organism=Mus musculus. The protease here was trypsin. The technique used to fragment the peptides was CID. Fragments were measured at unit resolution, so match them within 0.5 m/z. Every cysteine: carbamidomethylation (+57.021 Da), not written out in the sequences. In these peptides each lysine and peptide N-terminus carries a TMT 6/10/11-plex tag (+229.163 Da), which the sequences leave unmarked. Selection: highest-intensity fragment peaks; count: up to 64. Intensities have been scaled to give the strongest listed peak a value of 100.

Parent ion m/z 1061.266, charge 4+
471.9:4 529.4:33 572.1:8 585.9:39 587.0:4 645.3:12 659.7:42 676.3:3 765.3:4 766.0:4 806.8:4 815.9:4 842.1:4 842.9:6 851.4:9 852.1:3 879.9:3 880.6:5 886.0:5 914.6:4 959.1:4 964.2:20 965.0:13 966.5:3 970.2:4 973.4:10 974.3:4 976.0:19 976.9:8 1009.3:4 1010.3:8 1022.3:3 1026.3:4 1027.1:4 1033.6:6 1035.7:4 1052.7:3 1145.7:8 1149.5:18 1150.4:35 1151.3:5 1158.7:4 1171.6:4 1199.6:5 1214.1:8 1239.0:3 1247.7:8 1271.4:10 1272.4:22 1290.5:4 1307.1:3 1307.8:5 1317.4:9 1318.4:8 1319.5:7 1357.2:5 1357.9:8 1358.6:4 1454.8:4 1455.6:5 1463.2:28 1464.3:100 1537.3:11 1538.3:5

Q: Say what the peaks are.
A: 471.9 (b6++) | 529.4 (b3 or b7++) | 585.9 (b8++) | 659.7 (b9++) | 676.3 (b4) | 815.9 (b12++) | 851.4 (b13++) | 964.2 (b16-H2O++ or y14++) | 973.4 (y6) | 974.3 (y6 isotope) | 976.0 (y25+++) | 1145.7 (y8) | 1149.5 (y18++) | 1271.4 (y21++) | 1357.2 (y23++) | 1463.2 (y25++)

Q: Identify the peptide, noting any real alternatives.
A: AVEFHEDLFPDTAGSVPASDAHMWWAGDNQQVQK (99%)

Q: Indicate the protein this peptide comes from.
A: Coronin-7 (Coro7, Q9D2V7), residues 349 to 382.

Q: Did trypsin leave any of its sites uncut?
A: There are none.